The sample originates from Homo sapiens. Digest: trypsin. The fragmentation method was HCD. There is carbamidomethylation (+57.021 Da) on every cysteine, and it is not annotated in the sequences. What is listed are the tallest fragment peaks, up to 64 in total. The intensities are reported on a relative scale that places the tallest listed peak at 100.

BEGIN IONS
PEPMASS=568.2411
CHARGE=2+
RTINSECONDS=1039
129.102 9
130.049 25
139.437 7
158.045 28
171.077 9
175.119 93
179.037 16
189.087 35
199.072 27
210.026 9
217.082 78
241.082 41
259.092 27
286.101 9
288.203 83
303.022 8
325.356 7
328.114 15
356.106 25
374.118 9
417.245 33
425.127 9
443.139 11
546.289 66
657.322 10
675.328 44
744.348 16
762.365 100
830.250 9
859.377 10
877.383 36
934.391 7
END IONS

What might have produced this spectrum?
* (+42.01)-DTDSEEEIR (confidence 0.99)

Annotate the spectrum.
- y6, 762.37
- y1, 175.12
- y2, 288.20
- int(TD), 217.08
- y4, 546.29
- y5, 675.33
- b2-H2O, 241.08
- y7, 877.38
- int(TD-CO), 189.09
- y3, 417.25
- b1, 158.05
- b2, 259.09
- int(TD-H2O), 199.07
- a1, 130.05
- b3-H2O, 356.11
- y6-H2O, 744.35
- b4-H2O, 443.14
- y5-H2O, 657.32
- y7-H2O, 859.38
- b3, 374.12

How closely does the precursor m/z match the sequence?
By calculation the m/z is 568.2411, which means an error of 0.0 ppm.

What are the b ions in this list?
b1, b2 and b3.

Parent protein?
Calmodulin-1 (CALM1, P0DP23), residues 79 to 87 (shared; other genes: 2).